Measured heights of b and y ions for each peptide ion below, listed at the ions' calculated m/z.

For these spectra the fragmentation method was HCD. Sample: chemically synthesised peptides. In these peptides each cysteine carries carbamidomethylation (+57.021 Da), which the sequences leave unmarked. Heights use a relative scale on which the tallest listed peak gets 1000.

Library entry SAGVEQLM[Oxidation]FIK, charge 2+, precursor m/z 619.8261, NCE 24
<pre>
m/z: 147.113 height: 310 annotation: y(1)
m/z: 159.076 height: 300 annotation: b(2)
m/z: 216.098 height: 430 annotation: b(3)
m/z: 260.197 height: 80 annotation: y(2)
m/z: 315.166 height: 370 annotation: b(4)
m/z: 407.265 height: 180 annotation: y(3)
m/z: 444.209 height: 100 annotation: b(5)
m/z: 462.747 height: 110 annotation: y(7)^2
m/z: 512.281 height: 60 annotation: y(8)^2
m/z: 540.792 height: 230 annotation: y(9)^2
m/z: 554.301 height: 230 annotation: y(4)
m/z: 572.267 height: 40 annotation: b(6)
m/z: 576.310 height: 90 annotation: y(10)^2
m/z: 667.385 height: 210 annotation: y(5)
m/z: 685.352 height: 50 annotation: b(7)
m/z: 795.443 height: 340 annotation: y(6)
m/z: 832.387 height: 40 annotation: b(8)
m/z: 924.486 height: 1000 annotation: y(7)
m/z: 979.455 height: 30 annotation: b(9)
m/z: 1023.554 height: 70 annotation: y(8)
m/z: 1080.576 height: 330 annotation: y(9)
m/z: 1092.539 height: 60 annotation: b(10)
</pre>

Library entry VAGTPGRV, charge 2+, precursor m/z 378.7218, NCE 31
<pre>
m/z: 118.086 height: 40 annotation: y(1)
m/z: 171.113 height: 370 annotation: b(2)
m/z: 214.634 height: 120 annotation: y(4)^2
m/z: 228.134 height: 110 annotation: b(3)
m/z: 274.187 height: 20 annotation: y(2)
m/z: 320.182 height: 30 annotation: b(7)^2
m/z: 329.188 height: 240 annotation: y(7)^2
m/z: 331.209 height: 50 annotation: y(3)
m/z: 428.262 height: 730 annotation: y(4)
m/z: 529.309 height: 70 annotation: y(5)
m/z: 586.331 height: 1000 annotation: y(6)
m/z: 639.357 height: 130 annotation: b(7)
m/z: 657.368 height: 820 annotation: y(7)
</pre>

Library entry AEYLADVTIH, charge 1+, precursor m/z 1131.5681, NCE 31
<pre>
m/z: 156.077 height: 1000 annotation: y(1)
m/z: 201.087 height: 160 annotation: b(2)
m/z: 269.161 height: 360 annotation: y(2)
m/z: 364.150 height: 850 annotation: b(3)
m/z: 370.208 height: 640 annotation: y(3)
m/z: 469.277 height: 310 annotation: y(4)
m/z: 477.234 height: 440 annotation: b(4)
m/z: 548.271 height: 290 annotation: b(5)
m/z: 584.304 height: 230 annotation: y(5)
m/z: 655.341 height: 190 annotation: y(6)
m/z: 663.298 height: 570 annotation: b(6)
m/z: 762.367 height: 240 annotation: b(7)
m/z: 768.425 height: 60 annotation: y(7)
m/z: 863.415 height: 250 annotation: b(8)
m/z: 931.488 height: 90 annotation: y(8)
</pre>

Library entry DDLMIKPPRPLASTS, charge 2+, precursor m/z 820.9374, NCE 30
<pre>
m/z: 231.061 height: 30 annotation: b(2)
m/z: 344.145 height: 630 annotation: b(3)
m/z: 463.259 height: 40 annotation: y(9)^2
m/z: 475.186 height: 400 annotation: b(4)
m/z: 527.306 height: 70 annotation: y(10)^2
m/z: 575.304 height: 10 annotation: y(6)
m/z: 583.848 height: 10 annotation: y(11)^2
m/z: 588.270 height: 90 annotation: b(5)
m/z: 649.368 height: 30 annotation: y(12)^2
m/z: 705.911 height: 70 annotation: y(13)^2
m/z: 717.892 height: 10 annotation: b(13)^2
m/z: 763.424 height: 30 annotation: y(14)^2
m/z: 768.416 height: 20 annotation: b(14)^2
m/z: 813.417 height: 20 annotation: b(7)
m/z: 828.457 height: 50 annotation: y(8)
m/z: 925.510 height: 1000 annotation: y(9)
m/z: 1053.605 height: 300 annotation: y(10)
m/z: 1166.689 height: 110 annotation: y(11)
m/z: 1297.730 height: 30 annotation: y(12)
</pre>

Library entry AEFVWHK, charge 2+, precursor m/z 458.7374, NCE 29
<pre>
m/z: 147.113 height: 110 annotation: y(1)
m/z: 201.087 height: 760 annotation: b(2)
m/z: 284.172 height: 550 annotation: y(2)
m/z: 348.155 height: 170 annotation: b(3)
m/z: 358.698 height: 310 annotation: y(5)^2
m/z: 423.219 height: 150 annotation: y(6)^2
m/z: 447.224 height: 20 annotation: b(4)
m/z: 470.251 height: 640 annotation: y(3)
m/z: 569.319 height: 400 annotation: y(4)
m/z: 716.388 height: 1000 annotation: y(5)
m/z: 770.362 height: 20 annotation: b(6)
m/z: 845.430 height: 120 annotation: y(6)
</pre>

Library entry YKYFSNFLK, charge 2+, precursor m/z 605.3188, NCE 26
<pre>
m/z: 147.113 height: 50 annotation: y(1)
m/z: 260.197 height: 20 annotation: y(2)
m/z: 292.166 height: 330 annotation: b(2)
m/z: 407.265 height: 20 annotation: y(3)
m/z: 455.229 height: 110 annotation: b(3)
m/z: 521.308 height: 20 annotation: y(4)
m/z: 523.787 height: 210 annotation: y(8)^2
m/z: 602.297 height: 20 annotation: b(4)
m/z: 608.340 height: 90 annotation: y(5)
m/z: 755.409 height: 240 annotation: y(6)
m/z: 918.472 height: 1000 annotation: y(7)
m/z: 950.441 height: 20 annotation: b(7)
m/z: 1046.567 height: 30 annotation: y(8)
m/z: 1063.525 height: 30 annotation: b(8)
</pre>

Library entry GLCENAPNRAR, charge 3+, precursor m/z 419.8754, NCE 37
<pre>
m/z: 171.113 height: 170 annotation: b(2)
m/z: 175.119 height: 450 annotation: y(1)
m/z: 246.156 height: 110 annotation: y(2)
m/z: 258.654 height: 20 annotation: y(4)^2
m/z: 307.180 height: 310 annotation: y(5)^2
m/z: 331.143 height: 20 annotation: b(3)
m/z: 342.699 height: 290 annotation: y(6)^2
m/z: 399.720 height: 550 annotation: y(7)^2
m/z: 402.257 height: 20 annotation: y(3)
m/z: 464.241 height: 440 annotation: y(8)^2
m/z: 516.300 height: 10 annotation: y(4)
m/z: 544.257 height: 1000 annotation: y(9)^2
m/z: 613.353 height: 180 annotation: y(5)
m/z: 684.390 height: 50 annotation: y(6)
m/z: 798.433 height: 50 annotation: y(7)
</pre>

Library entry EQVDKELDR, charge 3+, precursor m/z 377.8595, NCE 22
<pre>
m/z: 175.119 height: 150 annotation: y(1)
m/z: 202.119 height: 20 annotation: y(3)^2
m/z: 290.146 height: 270 annotation: y(2)
m/z: 330.687 height: 320 annotation: y(5)^2
m/z: 388.201 height: 1000 annotation: y(6)^2
m/z: 403.230 height: 260 annotation: y(3)
m/z: 437.735 height: 840 annotation: y(7)^2
m/z: 501.764 height: 60 annotation: y(8)^2
m/z: 532.273 height: 240 annotation: y(4)
m/z: 660.367 height: 40 annotation: y(5)
m/z: 775.394 height: 30 annotation: y(6)
</pre>

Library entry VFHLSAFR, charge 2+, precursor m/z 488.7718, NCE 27
<pre>
m/z: 175.119 height: 30 annotation: y(1)
m/z: 247.144 height: 50 annotation: b(2)
m/z: 322.187 height: 10 annotation: y(2)
m/z: 365.703 height: 1000 annotation: y(6)^2
m/z: 384.203 height: 270 annotation: b(3)
m/z: 393.224 height: 40 annotation: y(3)
m/z: 439.238 height: 290 annotation: y(7)^2
m/z: 480.257 height: 370 annotation: y(4)
m/z: 497.287 height: 50 annotation: b(4)
m/z: 584.319 height: 10 annotation: b(5)
m/z: 593.341 height: 420 annotation: y(5)
m/z: 730.399 height: 310 annotation: y(6)
m/z: 877.468 height: 40 annotation: y(7)
</pre>

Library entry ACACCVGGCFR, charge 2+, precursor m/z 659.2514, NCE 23
<pre>
m/z: 175.119 height: 140 annotation: y(1)
m/z: 232.075 height: 540 annotation: b(2)
m/z: 303.112 height: 220 annotation: b(3)
m/z: 322.187 height: 70 annotation: y(2)
m/z: 463.143 height: 130 annotation: b(4)
m/z: 482.218 height: 40 annotation: y(3)
m/z: 508.199 height: 90 annotation: y(8)^2
m/z: 539.240 height: 150 annotation: y(4)
m/z: 543.718 height: 160 annotation: y(9)^2
m/z: 596.261 height: 1000 annotation: y(5)
m/z: 623.173 height: 40 annotation: b(5)
m/z: 623.733 height: 310 annotation: y(10)^2
m/z: 695.329 height: 260 annotation: y(6)
m/z: 722.242 height: 260 annotation: b(6)
m/z: 779.263 height: 50 annotation: b(7)
m/z: 855.360 height: 440 annotation: y(7)
m/z: 1015.391 height: 480 annotation: y(8)
m/z: 1086.428 height: 710 annotation: y(9)
</pre>

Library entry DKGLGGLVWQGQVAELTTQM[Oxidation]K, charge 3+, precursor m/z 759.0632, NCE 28
<pre>
m/z: 147.113 height: 50 annotation: y(1)
m/z: 244.129 height: 50 annotation: b(2)
m/z: 294.148 height: 120 annotation: y(2)
m/z: 301.151 height: 20 annotation: b(3)
m/z: 369.197 height: 30 annotation: y(6)^2
m/z: 414.235 height: 130 annotation: b(4)
m/z: 422.207 height: 90 annotation: y(3)
m/z: 433.718 height: 10 annotation: y(7)^2
m/z: 463.758 height: 40 annotation: b(9)^2
m/z: 469.237 height: 40 annotation: y(8)^2
m/z: 471.256 height: 50 annotation: b(5)
m/z: 518.771 height: 40 annotation: y(9)^2
m/z: 523.254 height: 280 annotation: y(4)
m/z: 527.788 height: 110 annotation: b(10)^2
m/z: 528.278 height: 80 annotation: b(6)
m/z: 556.298 height: 90 annotation: b(11)^2
m/z: 582.800 height: 10 annotation: y(10)^2
m/z: 620.328 height: 230 annotation: b(12)^2
m/z: 624.302 height: 500 annotation: y(5)
m/z: 641.362 height: 260 annotation: b(7)
m/z: 669.862 height: 200 annotation: b(13)^2
m/z: 675.340 height: 40 annotation: y(12)^2
m/z: 705.380 height: 80 annotation: b(14)^2
m/z: 737.386 height: 420 annotation: y(6)
m/z: 740.430 height: 700 annotation: b(8)
m/z: 768.380 height: 110 annotation: y(13)^2
m/z: 769.902 height: 80 annotation: b(15)^2
m/z: 817.914 height: 20 annotation: y(14)^2
m/z: 826.444 height: 50 annotation: b(16)^2
m/z: 866.429 height: 470 annotation: y(7)
m/z: 874.456 height: 110 annotation: y(15)^2
m/z: 876.968 height: 30 annotation: b(17)^2
m/z: 926.509 height: 260 annotation: b(9)
m/z: 927.491 height: 130 annotation: b(18)^2
m/z: 937.466 height: 1000 annotation: y(8)
m/z: 1036.534 height: 390 annotation: y(9)
m/z: 1054.568 height: 160 annotation: b(10)
m/z: 1111.589 height: 90 annotation: b(11)
m/z: 1164.593 height: 40 annotation: y(10)
m/z: 1221.614 height: 250 annotation: y(11)
m/z: 1239.648 height: 160 annotation: b(12)
m/z: 1338.716 height: 50 annotation: b(13)
m/z: 1349.673 height: 20 annotation: y(12)
</pre>